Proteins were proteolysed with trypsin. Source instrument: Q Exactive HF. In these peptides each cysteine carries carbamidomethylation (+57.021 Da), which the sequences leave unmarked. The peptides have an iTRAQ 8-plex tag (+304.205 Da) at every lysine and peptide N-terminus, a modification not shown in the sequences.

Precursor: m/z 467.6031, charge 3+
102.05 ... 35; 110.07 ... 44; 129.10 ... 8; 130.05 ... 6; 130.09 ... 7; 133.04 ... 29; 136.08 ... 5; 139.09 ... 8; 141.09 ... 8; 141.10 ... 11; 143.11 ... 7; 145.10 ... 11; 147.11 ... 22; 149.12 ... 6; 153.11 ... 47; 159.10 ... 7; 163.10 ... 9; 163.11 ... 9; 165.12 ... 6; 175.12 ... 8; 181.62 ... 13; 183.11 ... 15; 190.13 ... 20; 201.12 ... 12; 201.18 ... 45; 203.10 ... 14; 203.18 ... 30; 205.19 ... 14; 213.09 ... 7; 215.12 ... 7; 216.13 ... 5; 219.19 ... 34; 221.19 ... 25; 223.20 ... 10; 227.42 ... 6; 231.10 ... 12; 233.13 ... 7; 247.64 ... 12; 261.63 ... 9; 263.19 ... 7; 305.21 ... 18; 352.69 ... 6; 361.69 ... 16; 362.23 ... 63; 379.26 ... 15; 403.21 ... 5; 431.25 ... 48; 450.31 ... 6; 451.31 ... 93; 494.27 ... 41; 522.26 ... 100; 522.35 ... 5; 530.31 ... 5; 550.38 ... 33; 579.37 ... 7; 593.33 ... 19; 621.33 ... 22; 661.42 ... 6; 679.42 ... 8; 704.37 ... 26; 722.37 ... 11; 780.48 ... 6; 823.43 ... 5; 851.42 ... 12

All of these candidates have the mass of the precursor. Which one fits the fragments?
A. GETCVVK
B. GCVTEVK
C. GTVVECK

Final answer: B, GCVTEVK.

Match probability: 99%
What each peak is:
* 451.31 = y1+
* 550.38 = y2+
* 679.42 = y3+
* 780.48 = y4+
* 362.23 = b1+
* 522.26 = b2+
* 621.33 = b3+
* 722.37 = b4+
* 851.42 = b5+
* 661.42 = y3-H2O+
* 704.37 = b4-H2O+
* 494.27 = a2+
* 593.33 = a3+
* 102.05 = Imm-E
* 133.04 = Imm-C(cam)
* 305.21 = whole tag